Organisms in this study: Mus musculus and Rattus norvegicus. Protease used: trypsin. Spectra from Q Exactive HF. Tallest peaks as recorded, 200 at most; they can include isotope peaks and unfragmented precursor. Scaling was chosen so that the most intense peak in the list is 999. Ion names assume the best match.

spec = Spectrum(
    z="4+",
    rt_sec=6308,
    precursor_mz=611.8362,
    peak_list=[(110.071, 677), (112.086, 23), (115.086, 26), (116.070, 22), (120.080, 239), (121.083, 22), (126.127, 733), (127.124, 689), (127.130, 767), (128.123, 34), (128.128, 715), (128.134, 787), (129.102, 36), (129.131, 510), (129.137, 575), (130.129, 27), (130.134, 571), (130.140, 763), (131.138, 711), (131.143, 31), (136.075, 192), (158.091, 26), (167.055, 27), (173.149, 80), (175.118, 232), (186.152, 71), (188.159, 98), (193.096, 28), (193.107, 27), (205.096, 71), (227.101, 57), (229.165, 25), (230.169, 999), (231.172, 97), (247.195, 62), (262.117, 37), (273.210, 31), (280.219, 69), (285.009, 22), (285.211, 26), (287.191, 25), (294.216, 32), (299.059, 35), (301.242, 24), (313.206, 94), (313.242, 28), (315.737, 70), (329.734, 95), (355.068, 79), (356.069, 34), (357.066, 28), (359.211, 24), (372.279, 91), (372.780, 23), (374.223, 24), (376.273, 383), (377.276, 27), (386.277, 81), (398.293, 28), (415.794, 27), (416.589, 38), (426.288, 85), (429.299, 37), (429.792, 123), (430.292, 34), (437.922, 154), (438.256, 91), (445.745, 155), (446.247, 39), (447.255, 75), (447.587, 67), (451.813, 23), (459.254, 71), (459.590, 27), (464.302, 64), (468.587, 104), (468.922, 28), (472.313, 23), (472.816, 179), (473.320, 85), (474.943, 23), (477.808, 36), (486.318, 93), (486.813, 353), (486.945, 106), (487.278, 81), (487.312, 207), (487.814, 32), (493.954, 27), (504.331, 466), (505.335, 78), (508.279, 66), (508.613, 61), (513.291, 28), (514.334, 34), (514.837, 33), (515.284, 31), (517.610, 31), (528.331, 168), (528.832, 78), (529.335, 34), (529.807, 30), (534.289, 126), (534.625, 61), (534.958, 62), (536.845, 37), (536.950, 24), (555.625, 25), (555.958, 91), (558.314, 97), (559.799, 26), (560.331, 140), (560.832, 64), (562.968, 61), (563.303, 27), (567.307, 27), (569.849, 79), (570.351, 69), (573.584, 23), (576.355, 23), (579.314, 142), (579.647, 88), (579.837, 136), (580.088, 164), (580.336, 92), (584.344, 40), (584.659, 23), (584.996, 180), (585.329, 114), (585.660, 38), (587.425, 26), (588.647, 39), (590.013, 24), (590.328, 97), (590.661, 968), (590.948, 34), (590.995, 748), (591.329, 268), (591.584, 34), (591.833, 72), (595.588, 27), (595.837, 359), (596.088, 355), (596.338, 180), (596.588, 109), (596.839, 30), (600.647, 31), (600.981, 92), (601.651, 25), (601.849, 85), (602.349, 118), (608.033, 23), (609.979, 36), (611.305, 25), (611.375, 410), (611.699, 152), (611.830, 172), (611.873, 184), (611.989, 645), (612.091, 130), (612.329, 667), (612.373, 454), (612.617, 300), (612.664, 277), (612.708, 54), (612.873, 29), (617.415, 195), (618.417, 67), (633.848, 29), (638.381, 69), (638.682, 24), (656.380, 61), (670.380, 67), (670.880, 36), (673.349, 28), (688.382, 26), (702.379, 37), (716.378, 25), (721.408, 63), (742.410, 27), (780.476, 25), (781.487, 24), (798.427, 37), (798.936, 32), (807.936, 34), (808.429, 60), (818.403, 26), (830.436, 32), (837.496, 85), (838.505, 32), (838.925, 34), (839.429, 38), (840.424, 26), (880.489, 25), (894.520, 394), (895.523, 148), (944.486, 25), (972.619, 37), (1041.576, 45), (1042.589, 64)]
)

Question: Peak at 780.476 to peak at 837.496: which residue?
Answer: The step is 57.020; glycine (G) has residue mass 57.021 and matches it.

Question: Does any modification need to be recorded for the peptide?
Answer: Yes: a TMT 6/10/11-plex tag on the N-terminus, a TMT 6/10/11-plex tag on K1, oxidation on M6, oxidation on M7 and a TMT 6/10/11-plex tag on K15.

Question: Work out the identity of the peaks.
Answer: 110.071 is immonium H, 120.080 is immonium F, 121.083 is immonium F isotope, 126.127 is reporter ion, 127.124 is reporter ion, 127.130 is reporter ion, 128.123 is reporter ion, 128.128 is reporter ion, 128.134 is reporter ion, 129.131 is reporter ion, 129.137 is reporter ion, 130.129 is reporter ion, 130.134 is reporter ion, 130.140 is reporter ion, 131.138 is reporter ion, 131.143 is reporter ion, 136.075 is immonium Y, 230.169 is tag ion, 231.172 is tag ion isotope, 262.117 is internal-FGG, 294.216 is b1^2, 329.734 is b2^2, 376.273 is y1, 377.276 is y1 isotope, 386.277 is b3^2, 429.792 is b4^2, 430.292 is b4^2 isotope, 468.587 is b8^3, 468.922 is b8^3 isotope, 477.808 is b5-18^2, 486.318 is y2-18, 486.813 is b5^2, 487.312 is b5^2 isotope, 487.814 is b5^2 2nd isotope, 504.331 is y2, 505.335 is y2 isotope, 517.610 is b9^3, 555.625 is b11^3, 560.331 is b6^2, 560.832 is b6^2 isotope, 587.425 is b1, 595.837 is precursor-64^4, 596.088 is precursor-64^4 isotope, 596.338 is precursor-64^4 2nd isotope, 596.588 is precursor-64^4 3rd isotope, 609.979 is b12^3, 617.415 is y3, 618.417 is y3 isotope, 633.848 is b7^2, 702.379 is b8^2, 780.476 is y4, 837.496 is y5, 838.505 is y5 isotope, 894.520 is y6, 895.523 is y6 isotope, 972.619 is b5

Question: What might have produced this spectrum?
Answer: (+229.16)-K(+229.16)ALSNM(+15.99)M(+15.99)HFGGYIQK(+229.16) 0.99

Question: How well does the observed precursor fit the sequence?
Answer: The calculated value is m/z 611.8404, and the resulting error is -6.8 ppm.